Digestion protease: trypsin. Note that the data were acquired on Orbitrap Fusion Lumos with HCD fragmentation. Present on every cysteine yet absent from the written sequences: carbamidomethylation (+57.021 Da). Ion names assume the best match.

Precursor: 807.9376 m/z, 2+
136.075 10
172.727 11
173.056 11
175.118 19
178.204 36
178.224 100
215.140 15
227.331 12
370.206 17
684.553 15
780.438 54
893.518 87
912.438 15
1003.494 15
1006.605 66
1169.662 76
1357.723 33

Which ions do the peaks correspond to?
mz,ion
175.118,y1 +R
780.438,y5
893.518,y6 +I
1006.605,y7 +L
1169.662,y8 +Y
1357.723,y10 +GM
136.075,immonium Y

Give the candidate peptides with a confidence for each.
* ASVGMYLISK[GG]YIR, probability 0.99

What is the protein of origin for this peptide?
Asparagine synthetase [glutamine-hydrolyzing] (ASNS, P08243), residues 341 to 353.

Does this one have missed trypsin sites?
None.

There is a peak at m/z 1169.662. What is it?
m/z 1169.662, ion y8, the last 8 residues (YLISKYIR), charge 1+.

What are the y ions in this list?
y1, y5, y6, y7, y8 and y10.